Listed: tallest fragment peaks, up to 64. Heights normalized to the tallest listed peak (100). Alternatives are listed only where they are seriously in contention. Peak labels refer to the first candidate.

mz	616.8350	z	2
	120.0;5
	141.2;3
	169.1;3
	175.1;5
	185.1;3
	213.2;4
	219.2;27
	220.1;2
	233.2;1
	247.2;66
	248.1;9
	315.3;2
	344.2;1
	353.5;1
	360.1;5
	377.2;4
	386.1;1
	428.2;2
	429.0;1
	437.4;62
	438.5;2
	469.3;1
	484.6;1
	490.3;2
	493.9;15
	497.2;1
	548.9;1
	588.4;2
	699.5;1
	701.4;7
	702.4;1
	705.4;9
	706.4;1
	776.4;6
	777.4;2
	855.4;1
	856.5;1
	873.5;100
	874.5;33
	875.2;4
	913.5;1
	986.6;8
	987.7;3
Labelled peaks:
  175.1 y1 +R
  377.2 y3 +SD
  490.3 y4 +I
  705.4 y6 +SQ
  776.4 y7 +A
  873.5 y8 +P
  437.4 y8++
  986.6 y9 +I
  493.9 y9++
  247.2 b2 +VF
  856.5 b8
  428.2 y8-H2O++
  219.2 a2
  120.0 Imm-F
  706.4 y6 iso1
  777.4 y7 iso1
  874.5 y8 iso1
  987.7 y9 iso1
Peptide candidates:
- VFIPASQISDR (confidence 99%)
Modifications: none; Chemical formula: C55H89N15O17; Theoretical neutral mass: 1231.6561 Da; Matched intensity: 85%; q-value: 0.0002; Protein: 4-hydroxy-3-methylbut-2-enyl diphosphate reductase (ispH, B8I2T6); Protein positions: 413-423; Protein's organism: Ruminiclostridium cellulolyticum; Measured neutral mass: 1231.655 Da; Order not shown by the fragments: V1-F2, S6-Q7, S9-D10

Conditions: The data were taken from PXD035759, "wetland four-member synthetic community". A four-species synthetic wetland community (cellulolytic fermenter, sulfate reducer, hydrogenotrophic and acetoclastic methanogens) was grown on cellulose for 7 days, with or without daily sulfate addition, to study cross-feeding and the response to sulfate intrusion. Sample details: organism: Ruminiclostridium cellulolyticum + Desulfovibrio vulgaris + Methanospirillum hungatei + Methanosaeta concilii; strain: H10 + Hildenborough + JF-1 + GP6; material: cells (quad-culture cell pellet); medium: modified VM medium with 10 g/L cellulose. Peptides were generated by digestion with trypsin. Tandem mass spectra were obtained on LTQ Orbitrap Elite by means of HCD fragmentation. Expect fragment mass errors of up to 0.5 m/z.